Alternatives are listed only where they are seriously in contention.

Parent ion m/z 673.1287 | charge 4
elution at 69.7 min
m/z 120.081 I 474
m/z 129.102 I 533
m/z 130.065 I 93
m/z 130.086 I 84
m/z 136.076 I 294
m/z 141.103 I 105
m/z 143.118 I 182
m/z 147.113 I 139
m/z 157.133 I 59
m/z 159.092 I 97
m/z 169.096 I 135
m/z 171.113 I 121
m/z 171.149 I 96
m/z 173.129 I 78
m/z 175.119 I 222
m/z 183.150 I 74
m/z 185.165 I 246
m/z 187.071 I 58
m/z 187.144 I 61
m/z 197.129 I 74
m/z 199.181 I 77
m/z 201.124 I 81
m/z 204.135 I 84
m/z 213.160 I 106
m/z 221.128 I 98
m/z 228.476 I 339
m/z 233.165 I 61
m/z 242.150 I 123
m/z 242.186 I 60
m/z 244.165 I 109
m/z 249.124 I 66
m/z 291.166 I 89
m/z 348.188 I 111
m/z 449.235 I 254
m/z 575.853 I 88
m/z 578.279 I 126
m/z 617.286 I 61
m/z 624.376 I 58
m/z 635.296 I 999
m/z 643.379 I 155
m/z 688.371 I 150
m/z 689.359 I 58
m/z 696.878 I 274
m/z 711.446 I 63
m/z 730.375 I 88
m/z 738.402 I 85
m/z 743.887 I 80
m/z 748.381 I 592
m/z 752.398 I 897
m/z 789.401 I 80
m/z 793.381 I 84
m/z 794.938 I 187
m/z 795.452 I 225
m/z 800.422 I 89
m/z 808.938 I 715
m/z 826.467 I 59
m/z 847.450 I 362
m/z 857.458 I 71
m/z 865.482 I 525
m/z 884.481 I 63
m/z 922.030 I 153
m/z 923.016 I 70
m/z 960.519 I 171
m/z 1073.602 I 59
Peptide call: LKEQLVQAVHDNQILIVIGETGSGK (99%)
Mods: none; Molecular formula: C118H201N33O38; Protein match: ATP-dependent RNA helicase DHX8 (DHX8, Q14562); Observed mass: 2688.486 Da
Matched peaks:
635.296,y7
752.398,b13(2+)
808.938,b14(2+)
748.381,y8
129.102,y1-18
865.482,b15(2+)
847.450,y9
449.235,y5
185.165,LV-28 internal
143.118,AV-28 internal
922.030,b16(2+)
688.371,b12(2+)
147.113,y1
578.279,y6
242.150,QL internal
171.113,AV internal
348.188,y4
213.160,LV internal
291.166,y3
800.422,b14-17(2+)
730.375,y8-18
130.086,y1-17
204.135,y2
743.887,b13-17(2+)
711.446,b6
617.286,y7-18
242.186,b2
187.071,GE internal

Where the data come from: Organism(s): Homo sapiens. Nuclear extracts (5 mg) immunoprecipitated with mNeonGreen-Trap magnetic agarose beads, on-bead trypsin/LysC digestion, C18 StageTip desalting; label-free nanoLC-MS/MS on Orbitrap Exploris 480. Conditions of this sample: strain: HEK-293T; material: nuclear extract; extract: mNeonGreen-Trap immunoprecipitation. Proteins were cut into peptides with trypsin. Instrument used: Orbitrap Exploris 480. Fragmentation used: HCD.